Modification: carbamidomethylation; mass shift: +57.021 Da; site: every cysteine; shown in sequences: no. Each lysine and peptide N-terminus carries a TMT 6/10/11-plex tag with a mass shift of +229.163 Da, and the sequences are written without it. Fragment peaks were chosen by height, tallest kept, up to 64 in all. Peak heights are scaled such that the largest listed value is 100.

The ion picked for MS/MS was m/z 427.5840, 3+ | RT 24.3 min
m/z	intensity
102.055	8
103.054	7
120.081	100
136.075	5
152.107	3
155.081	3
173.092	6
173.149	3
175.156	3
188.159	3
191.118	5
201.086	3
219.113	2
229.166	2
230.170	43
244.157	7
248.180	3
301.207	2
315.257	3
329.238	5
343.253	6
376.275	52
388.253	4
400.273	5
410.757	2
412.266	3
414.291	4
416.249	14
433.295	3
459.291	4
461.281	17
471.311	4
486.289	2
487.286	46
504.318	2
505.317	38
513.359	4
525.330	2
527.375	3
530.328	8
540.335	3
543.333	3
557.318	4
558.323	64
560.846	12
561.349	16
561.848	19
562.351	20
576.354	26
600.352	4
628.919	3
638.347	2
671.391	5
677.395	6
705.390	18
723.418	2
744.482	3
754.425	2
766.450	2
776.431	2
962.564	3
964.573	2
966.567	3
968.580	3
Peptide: WAAFAEK, firm
PTMs: only the fixed ones
Theoretical neutral mass: 1279.7331 Da
Share of listed intensity explained: 69%
Bonds covered: 6 of 6
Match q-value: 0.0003
Source protein: RNA polymerase sigma factor RpoD (rpoD, A0A3T1CIW0)
Position in protein: 380-386
Taxon: Qipengyuania flava
Residues the ladder does not order: none
Fragment matches: 376.28 [y1], 505.32 [y2], 576.35 [y3], 723.42 [y4], 416.25 [b1], 487.29 [b2], 558.32 [b3], 705.39 [b4], 776.43 [b5], 244.16 [y2-H2O++], 388.25 [a1], 459.29 [a2], 530.33 [a3], 677.40 [a4], 173.09 [internal-AE-CO], 191.12 [internal-AF-CO], 201.09 [internal-AE], 219.11 [internal-AF], 102.06 [immonium E], 120.08 [immonium F], 230.17 [whole tag]

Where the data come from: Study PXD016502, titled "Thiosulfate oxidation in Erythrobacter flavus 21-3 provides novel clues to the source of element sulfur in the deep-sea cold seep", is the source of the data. Origin (species): Qipengyuania flava. Digestion protease: trypsin. The fragmentation method was HCD, and the measurements were made on Q Exactive Plus.